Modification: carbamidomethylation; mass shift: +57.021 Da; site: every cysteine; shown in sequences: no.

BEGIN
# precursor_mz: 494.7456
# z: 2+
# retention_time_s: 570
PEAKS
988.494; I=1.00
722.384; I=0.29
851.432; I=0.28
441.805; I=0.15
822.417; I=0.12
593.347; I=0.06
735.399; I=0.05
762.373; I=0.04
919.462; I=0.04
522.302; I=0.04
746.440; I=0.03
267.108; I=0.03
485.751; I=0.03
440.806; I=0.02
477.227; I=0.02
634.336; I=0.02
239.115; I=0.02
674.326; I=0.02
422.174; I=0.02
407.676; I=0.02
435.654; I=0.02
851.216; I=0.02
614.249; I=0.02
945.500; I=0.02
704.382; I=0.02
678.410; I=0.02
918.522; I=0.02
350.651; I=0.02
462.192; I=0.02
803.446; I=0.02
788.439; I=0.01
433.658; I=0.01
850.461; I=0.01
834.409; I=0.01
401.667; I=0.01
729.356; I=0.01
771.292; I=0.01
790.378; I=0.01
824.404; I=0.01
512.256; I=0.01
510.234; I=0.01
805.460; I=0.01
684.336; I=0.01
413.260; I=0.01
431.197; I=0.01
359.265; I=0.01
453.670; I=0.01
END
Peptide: HEEAFLSR (confidence 99%)
Mods: none | Molecular formula: C43H65N13O14 | Monoisotopic mass: 987.4774 Da | Matched intensity: 29% | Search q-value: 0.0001 | Measured neutral mass: 987.477 Da | Order taken from the database: L6-R8
Fragment annotation: 239.115 a2, 267.108 b2, 522.302 y4, 593.347 y5, 614.249 b5, 704.382 y6-H2O, 722.384 y6, 834.409 y7-NH3, 851.432 y7

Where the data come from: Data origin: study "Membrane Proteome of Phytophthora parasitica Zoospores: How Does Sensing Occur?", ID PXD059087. The sample was prepared from Phytophthora nicotianae. The enzyme used for digestion was trypsin. Source instrument: timsTOF Pro.